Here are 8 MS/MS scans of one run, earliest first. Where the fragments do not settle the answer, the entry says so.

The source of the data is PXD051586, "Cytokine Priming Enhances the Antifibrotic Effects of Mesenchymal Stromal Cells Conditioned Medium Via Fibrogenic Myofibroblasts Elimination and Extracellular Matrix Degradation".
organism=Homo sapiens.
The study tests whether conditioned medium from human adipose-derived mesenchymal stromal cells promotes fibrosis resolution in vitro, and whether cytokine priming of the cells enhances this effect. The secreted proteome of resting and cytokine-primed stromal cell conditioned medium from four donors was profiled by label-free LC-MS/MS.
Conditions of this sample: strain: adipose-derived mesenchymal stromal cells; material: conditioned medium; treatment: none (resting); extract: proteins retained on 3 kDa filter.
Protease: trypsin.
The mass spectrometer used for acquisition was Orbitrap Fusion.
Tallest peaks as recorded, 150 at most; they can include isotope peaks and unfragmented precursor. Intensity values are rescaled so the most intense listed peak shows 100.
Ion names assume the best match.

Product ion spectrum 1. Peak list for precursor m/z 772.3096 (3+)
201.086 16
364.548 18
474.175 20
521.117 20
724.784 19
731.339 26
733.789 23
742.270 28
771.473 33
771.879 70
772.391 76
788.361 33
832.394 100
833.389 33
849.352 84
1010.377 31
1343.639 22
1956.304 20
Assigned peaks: y7+ (849.35), y8+ +C[Carboxymethyl] (1010.38), y12++ (742.27), b6+ (731.34), b7+ +T (832.39), b12++ (733.79), b12-H2O++ (724.78)
Plausible peptides:
1) RPYQEGTPC[Carboxymethyl]SQC[Carboxymethyl]PSGYHC[Carboxymethyl]K 0.60
2) another sequence or form 0.40

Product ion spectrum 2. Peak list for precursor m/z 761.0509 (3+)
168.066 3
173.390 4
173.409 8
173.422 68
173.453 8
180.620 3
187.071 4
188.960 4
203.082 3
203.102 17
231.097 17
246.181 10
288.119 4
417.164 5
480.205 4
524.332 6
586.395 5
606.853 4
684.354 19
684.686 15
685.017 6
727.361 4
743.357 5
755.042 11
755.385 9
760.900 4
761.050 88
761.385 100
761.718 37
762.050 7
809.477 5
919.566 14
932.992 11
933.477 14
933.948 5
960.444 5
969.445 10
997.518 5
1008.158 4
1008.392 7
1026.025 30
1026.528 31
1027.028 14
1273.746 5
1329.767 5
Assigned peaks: y2+ +VK (246.18), y6+ (586.40), y9+ +GYL (919.57), y10++ +K (524.33), y12+ +PE (1273.75), y17++ (932.99), y18++ +E (997.52), y19++ +G (1026.03), y19+++ (684.35), b2+ +TE (231.10), b3+ +G (288.12), b4+ +E (417.16), b9+ (1008.39), b18-NH3++ (960.44), a2+ (203.10), p-H2O+++ (755.04), p+++ (761.05), internal-EG (187.07), y19+++ isotope (684.69), y19+++ 2nd isotope (685.02), p+++ isotope (761.39), p+++ 2nd isotope (761.72), p+++ 3rd isotope (762.05), y19++ isotope (1026.53), y19++ 2nd isotope (1027.03)
Plausible peptides:
1) TEGESC[Carboxymethyl]KNTPEKGYLAVAVVK 0.90

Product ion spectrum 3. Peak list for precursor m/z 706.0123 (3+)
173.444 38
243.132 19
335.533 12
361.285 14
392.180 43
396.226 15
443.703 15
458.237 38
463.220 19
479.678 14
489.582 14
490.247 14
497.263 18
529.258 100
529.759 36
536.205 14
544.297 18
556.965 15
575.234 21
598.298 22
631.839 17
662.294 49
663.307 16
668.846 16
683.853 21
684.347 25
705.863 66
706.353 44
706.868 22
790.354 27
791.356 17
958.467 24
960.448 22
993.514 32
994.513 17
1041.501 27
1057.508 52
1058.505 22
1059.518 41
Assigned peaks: y4+ (458.24), y6+ +GM[Oxidation] (662.29), y7+ +Q (790.35), y9+ +GL (960.45), y10+ +P (1057.51), y10++ (529.26), b13+ (958.47), b14+ +T (1059.52), y6-CH4SO+ (598.30), y8-NH3++ (443.70), y10-CH4SO+ (993.51), b7-H2O+ (490.25), b9-H2O+ (684.35), b14-H2O+ (1041.50), internal-PGLQ (396.23), y10++ isotope (529.76), y7+ isotope (791.36), y10-CH4SO+ isotope (994.51), y10+ isotope (1058.51)
Plausible peptides:
1) GAAGPPGPPGAAGTPGLQGM[Oxidation]PGER 0.90

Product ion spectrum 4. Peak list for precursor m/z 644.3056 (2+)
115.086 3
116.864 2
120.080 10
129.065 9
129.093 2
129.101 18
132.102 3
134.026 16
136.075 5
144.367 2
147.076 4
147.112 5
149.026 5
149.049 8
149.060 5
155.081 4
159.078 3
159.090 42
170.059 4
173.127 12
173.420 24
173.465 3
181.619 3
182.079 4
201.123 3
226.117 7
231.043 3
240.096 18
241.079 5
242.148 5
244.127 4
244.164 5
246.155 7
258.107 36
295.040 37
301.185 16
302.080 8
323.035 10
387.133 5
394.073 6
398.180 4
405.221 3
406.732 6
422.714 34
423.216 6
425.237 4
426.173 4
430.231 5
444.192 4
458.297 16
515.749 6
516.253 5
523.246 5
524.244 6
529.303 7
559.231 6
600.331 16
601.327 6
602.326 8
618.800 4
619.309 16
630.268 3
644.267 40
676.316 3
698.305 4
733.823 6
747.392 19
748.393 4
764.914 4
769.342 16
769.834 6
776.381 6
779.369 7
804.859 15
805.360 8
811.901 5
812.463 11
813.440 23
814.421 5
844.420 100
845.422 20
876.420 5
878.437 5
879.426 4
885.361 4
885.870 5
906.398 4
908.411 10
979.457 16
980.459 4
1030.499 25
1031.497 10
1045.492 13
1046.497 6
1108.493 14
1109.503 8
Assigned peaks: y1+ +K (147.11), y4+ +PTI (458.30), y5+ +C[Carboxymethyl] (619.31), y7+ +PQ (844.42), y7++ (422.71), y8+ +W (1030.50), y8++ (515.75), b2+ +EQ (258.11), b3+ +W (444.19), y1-H2O+ (129.10), b2-H2O+ (240.10), b2-NH3+ (241.08), b3-H2O+ (426.17), internal-PQC[Carboxymethyl] (387.13), imm(W) (159.09), y7++ isotope (423.22), y8++ isotope (516.25), y7+ isotope (845.42), y8+ isotope (1031.50)
Plausible peptides:
1) EQWPQC[Carboxymethyl]PTIK 0.95
Likely interfering peptide: C[Carboxymethyl]C[Carboxymethyl]AADDKEAC[Carboxymethyl]FAVEGPK [z=3] - y2+ (244.16), y3+ (301.19), b2+ (323.04), b3+ (394.07), y4+ (430.23), y6+ (600.33), y8+ (908.41), y9+ (979.46), y10+ (1108.49)

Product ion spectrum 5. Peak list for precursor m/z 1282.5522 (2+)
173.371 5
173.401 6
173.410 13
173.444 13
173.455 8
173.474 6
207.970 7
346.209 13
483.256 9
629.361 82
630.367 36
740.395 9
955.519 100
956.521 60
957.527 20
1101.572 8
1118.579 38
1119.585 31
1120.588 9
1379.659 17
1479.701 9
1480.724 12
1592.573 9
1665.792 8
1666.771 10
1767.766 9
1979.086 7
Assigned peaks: y3+ +AQK (346.21), y6+ +PSV (629.36), y9+ +PTQ (955.52), y10+ +Y (1118.58), y13+ +TC[Carboxymethyl]V (1479.70), y15+ +GE (1665.79), y7-NH3+ (740.40), y10-NH3+ (1101.57), b13-NH3+ (1592.57), internal-PSVAQ (483.26), y6+ isotope (630.37), y9+ isotope (956.52), y9+ 2nd isotope (957.53), y10+ isotope (1119.59), y10+ 2nd isotope (1120.59)
Plausible peptides:
1) VFC[Carboxymethyl]NM[Oxidation]ETGETC[Carboxymethyl]VYPTQPSVAQK 0.90

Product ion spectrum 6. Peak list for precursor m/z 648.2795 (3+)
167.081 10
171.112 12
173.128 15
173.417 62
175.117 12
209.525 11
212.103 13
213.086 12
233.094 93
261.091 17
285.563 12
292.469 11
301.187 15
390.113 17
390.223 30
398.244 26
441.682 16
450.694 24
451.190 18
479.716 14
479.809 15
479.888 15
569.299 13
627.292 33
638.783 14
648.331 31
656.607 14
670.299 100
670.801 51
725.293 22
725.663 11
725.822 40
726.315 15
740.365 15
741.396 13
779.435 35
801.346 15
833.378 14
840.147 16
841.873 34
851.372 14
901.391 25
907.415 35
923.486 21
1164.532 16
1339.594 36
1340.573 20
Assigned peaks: y1+ +R (175.12), y5+ (627.29), y7+ +C[Carboxymethyl]L (901.39), y11+ (1339.59), y11++ (670.30), y14++ +NTQ (841.87), b2+ +C[Carboxymethyl]V (261.09), y12-NH3++ (725.82), a2+ (233.09), y11++ isotope (670.80)
Plausible peptides:
1) C[Carboxymethyl]VNTQPGFHC[Carboxymethyl]LPC[Carboxymethyl]PPR 0.90

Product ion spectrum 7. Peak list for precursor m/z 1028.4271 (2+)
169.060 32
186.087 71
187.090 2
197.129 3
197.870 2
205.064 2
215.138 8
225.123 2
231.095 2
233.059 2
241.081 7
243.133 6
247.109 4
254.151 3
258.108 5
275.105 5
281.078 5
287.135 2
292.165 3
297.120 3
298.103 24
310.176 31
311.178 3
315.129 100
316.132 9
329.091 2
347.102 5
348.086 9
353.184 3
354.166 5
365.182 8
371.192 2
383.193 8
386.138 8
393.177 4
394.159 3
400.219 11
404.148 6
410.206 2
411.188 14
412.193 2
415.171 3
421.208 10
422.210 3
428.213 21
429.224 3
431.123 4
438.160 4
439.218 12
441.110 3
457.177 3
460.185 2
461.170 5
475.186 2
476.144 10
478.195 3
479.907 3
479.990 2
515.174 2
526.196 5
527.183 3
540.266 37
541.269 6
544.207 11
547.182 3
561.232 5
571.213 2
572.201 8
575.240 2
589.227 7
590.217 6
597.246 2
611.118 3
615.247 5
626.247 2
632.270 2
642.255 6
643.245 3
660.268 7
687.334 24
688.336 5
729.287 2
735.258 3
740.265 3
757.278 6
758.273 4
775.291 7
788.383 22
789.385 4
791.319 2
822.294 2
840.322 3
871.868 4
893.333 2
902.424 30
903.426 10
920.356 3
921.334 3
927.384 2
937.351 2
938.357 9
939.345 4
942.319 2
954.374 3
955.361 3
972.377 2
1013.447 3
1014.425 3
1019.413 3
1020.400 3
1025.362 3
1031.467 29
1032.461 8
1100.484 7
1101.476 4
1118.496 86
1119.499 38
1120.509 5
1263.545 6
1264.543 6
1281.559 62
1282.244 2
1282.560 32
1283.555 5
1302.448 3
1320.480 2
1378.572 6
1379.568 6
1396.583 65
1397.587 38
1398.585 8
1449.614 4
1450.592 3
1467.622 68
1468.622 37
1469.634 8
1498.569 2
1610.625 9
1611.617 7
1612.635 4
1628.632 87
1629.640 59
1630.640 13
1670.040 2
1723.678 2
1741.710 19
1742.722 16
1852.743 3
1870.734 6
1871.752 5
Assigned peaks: y2+ +YK (310.18), y3+ +E (439.22), y4+ +T (540.27), y5+ +F (687.33), y6+ +T (788.38), y7+ +N (902.42), y8+ +E (1031.47), y9+ +S (1118.50), y10+ +Y (1281.56), y11+ +D (1396.58), y12+ +A (1467.62), y13+ +C[Carboxymethyl] (1628.63), y14+ +L (1741.71), b2+ +GQ (186.09), b3+ +E (315.13), b4+ +L (428.21), b5+ +C[Carboxymethyl] (589.23), b6+ +A (660.27), b7+ +D (775.29), b8+ +Y (938.36), y2-H2O+ (292.17), y3-H2O+ (421.21), y8-H2O+ (1013.45), y9-H2O+ (1100.48), y10-H2O+ (1263.55), y11-H2O+ (1378.57), y12-H2O+ (1449.61), y12-NH3+ (1450.59), y13-H2O+ (1610.63), y15-H2O+ (1852.74), b2-NH3+ (169.06), b3-H2O+ (297.12), b3-NH3+ (298.10), b4-H2O+ (410.21), b4-NH3+ (411.19), b5-H2O+ (571.21), b5-NH3+ (572.20), b6-H2O+ (642.26), b6-NH3+ (643.25), b7-H2O+ (757.28), b8-NH3+ (921.33), b13-H2O+ (1498.57), a3+ (287.14), a4+ (400.22), a5+ (561.23), a6+ (632.27), p-H2O++ (1019.41), internal-C[Carboxymethyl]A-CO (205.06), internal-EL-CO (215.14), internal-EL-H2O (225.12), internal-TE (231.10), internal-C[Carboxymethyl]A (233.06), internal-EL (243.13), internal-LC[Carboxymethyl]-CO (247.11), internal-QE (258.11), internal-LC[Carboxymethyl] (275.11), internal-C[Carboxymethyl]AD (348.09), internal-QEL-H2O (353.18), internal-QEL (371.19), internal-ELC[Carboxymethyl]-H2O (386.14), internal-TEY (394.16), internal-ELC[Carboxymethyl] (404.15), internal-LC[Carboxymethyl]AD (461.17), internal-ELC[Carboxymethyl]A (475.19), b2+ isotope (187.09), y2+ isotope (311.18), b3+ isotope (316.13), b4-NH3+ isotope (412.19), y3-H2O+ isotope (422.21), y4+ isotope (541.27), y5+ isotope (688.34), y6+ isotope (789.39), y7+ isotope (903.43), y8+ isotope (1032.46), y9+ isotope (1119.50), y9+ 2nd isotope (1120.51), y10-H2O+ isotope (1264.54), y10+ isotope (1282.56), y10+ 2nd isotope (1283.56), y11-H2O+ isotope (1379.57), y11+ isotope (1397.59), y11+ 2nd isotope (1398.59), y12+ isotope (1468.62), y12+ 2nd isotope (1469.63), y13-H2O+ isotope (1611.62), y13+ isotope (1629.64), y13+ 2nd isotope (1630.64), y14+ isotope (1742.72)
Plausible peptides:
1) GQELC[Carboxymethyl]ADYSENTFTEYK 0.99

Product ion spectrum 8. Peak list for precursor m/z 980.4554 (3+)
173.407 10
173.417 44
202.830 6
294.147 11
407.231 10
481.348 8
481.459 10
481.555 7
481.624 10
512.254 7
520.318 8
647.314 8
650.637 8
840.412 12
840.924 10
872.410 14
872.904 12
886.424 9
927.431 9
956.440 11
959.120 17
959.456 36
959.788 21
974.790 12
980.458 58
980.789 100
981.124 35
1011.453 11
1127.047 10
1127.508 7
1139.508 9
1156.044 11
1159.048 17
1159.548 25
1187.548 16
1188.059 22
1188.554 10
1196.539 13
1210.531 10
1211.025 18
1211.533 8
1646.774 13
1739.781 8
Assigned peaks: y2+ +M[Oxidation]K (294.15), y3+ +I (407.23), y4+ +I (520.32), y14+ (1646.77), y15++ +P (872.41), y21++ (1159.05), y22++ +G (1187.55), b11+ (1011.45), b12+ +Q (1139.51), b13+ +G (1196.54), b14++ +P (647.31), b24++ (1210.53), y15-CH4SO++ (840.41), y17-NH3++ (956.44), y21-CH4SO++ (1127.05), p-CH4SO+++ (959.12), p-NH3+++ (974.79), p+++ (980.46), y15++ isotope (872.90), p-CH4SO+++ isotope (959.46), p-CH4SO+++ 2nd isotope (959.79), p+++ isotope (980.79), p+++ 2nd isotope (981.12), y21++ isotope (1159.55), y22++ isotope (1188.06), y22++ 2nd isotope (1188.55), b24++ isotope (1211.03), b24++ 2nd isotope (1211.53)
Plausible peptides:
1) GPEGPQGPPGHQGPPGPDEC[Carboxymethyl]EILDIIM[Oxidation]K 0.90